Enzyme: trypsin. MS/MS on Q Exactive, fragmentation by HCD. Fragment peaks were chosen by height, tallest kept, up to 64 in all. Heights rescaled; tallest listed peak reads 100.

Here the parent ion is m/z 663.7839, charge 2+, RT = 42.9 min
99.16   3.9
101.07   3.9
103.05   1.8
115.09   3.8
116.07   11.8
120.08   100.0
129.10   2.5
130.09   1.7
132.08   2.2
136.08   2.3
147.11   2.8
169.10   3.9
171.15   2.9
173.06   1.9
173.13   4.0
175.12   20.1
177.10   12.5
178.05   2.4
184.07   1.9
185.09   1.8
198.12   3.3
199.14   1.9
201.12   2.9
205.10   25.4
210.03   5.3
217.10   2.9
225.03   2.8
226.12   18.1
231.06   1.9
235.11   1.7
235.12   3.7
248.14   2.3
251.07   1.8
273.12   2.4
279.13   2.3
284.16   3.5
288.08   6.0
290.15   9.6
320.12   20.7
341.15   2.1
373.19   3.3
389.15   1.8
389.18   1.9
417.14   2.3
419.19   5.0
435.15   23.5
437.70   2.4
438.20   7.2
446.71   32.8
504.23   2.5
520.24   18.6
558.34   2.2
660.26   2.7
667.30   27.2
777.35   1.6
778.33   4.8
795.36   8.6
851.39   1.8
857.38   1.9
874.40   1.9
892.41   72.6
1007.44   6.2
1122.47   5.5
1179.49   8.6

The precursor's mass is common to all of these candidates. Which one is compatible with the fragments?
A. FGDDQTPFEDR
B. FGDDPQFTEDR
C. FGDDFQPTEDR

Candidate B: FGDDPQFTEDR. Count of matched b and y ions: 12 for A, 16 for B and 13 for C.

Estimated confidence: 0.99
Explained peaks: {"imm. Q": 101.07, "imm. F": 120.08, "int(GD)": 173.06, "y(1)": 175.12, "a(2)": 177.10, "int(PQ-CO)": 198.12, "b(2)": 205.10, "int(PQ)": 226.12, "int(DD)": 231.06, "y(2)-NH3": 273.12, "int(GDD)": 288.08, "y(2)": 290.15, "b(3)": 320.12, "int(DPQ)": 341.15, "int(PQF)": 373.19, "y(6)-H2O^2": 389.18, "b(4)-H2O": 417.14, "y(3)": 419.19, "b(4)": 435.15, "y(7)-H2O^2": 437.70, "y(7)-NH3^2": 438.20, "y(7)^2": 446.71, "y(8)^2": 504.23, "y(4)": 520.24, "b(6)": 660.26, "y(5)": 667.30, "y(6)-H2O": 777.35, "y(6)-NH3": 778.33, "y(6)": 795.36, "y(7)-H2O": 874.40, "y(7)": 892.41, "y(8)": 1007.44, "y(9)": 1122.47, "y(10)": 1179.49}